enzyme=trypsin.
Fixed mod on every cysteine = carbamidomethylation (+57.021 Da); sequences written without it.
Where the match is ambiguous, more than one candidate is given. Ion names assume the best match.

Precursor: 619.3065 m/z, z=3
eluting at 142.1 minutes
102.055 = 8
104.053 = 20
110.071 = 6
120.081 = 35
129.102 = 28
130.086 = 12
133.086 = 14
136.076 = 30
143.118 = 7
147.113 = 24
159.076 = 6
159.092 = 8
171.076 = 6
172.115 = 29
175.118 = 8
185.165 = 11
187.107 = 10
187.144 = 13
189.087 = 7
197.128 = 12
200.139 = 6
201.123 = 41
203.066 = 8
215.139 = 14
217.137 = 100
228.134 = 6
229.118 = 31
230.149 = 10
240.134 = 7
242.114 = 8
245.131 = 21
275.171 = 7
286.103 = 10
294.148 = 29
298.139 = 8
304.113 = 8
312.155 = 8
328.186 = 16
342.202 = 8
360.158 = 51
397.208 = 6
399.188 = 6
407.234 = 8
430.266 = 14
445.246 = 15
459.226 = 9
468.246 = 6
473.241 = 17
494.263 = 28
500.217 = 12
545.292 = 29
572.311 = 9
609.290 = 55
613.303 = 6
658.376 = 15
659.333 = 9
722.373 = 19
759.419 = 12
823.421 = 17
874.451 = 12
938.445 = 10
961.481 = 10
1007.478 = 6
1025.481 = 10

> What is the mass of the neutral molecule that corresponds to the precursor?
Take the m/z, subtract 1.00728, multiply what remains by 3, and you get 1854.898 Da.

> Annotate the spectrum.
104.053: imm(M) | 129.102: y1-H2O+ | 130.086: y1-NH3+ | 147.113: y1+ | 159.076: int SA | 171.076: int TS-H2O | 187.107: int VS | 187.144: int TI-CO | 189.087: int TS | 197.128: int TI-H2O | 201.123: int SL | 203.066: int SD | 215.139: int TI | 217.137: a2+ | 229.118: int ID | 230.149: y2-CH4SO+ | 245.131: b2+ | 286.103: int TSD-H2O | 294.148: y2+ | 304.113: int TSD | 328.186: int DIV | 342.202: int IDI | 360.158: b3+ | 407.234: y3+ | 430.266: y4-CH4SO+ | 445.246: a4+ | 473.241: b4+ | 494.263: y4+ | 545.292: y5-CH4SO+ | 572.311: b5+ | 609.290: y5+ | 613.303: p-H2O+++ | 658.376: y6-CH4SO+ | 722.373: y6+ | 759.419: y7-CH4SO+ | 823.421: y7+ | 874.451: y8-CH4SO+ | 938.445: y8+ | 961.481: y9-CH4SO+ | 1007.478: y9-H2O+ | 1025.481: y9+

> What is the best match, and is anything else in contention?
1. MIDIVSATSDTIDSLM[Oxidation]K (0.99)

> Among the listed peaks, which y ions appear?
y1, y2, y3, y4, y5, y6, y7, y8 and y9.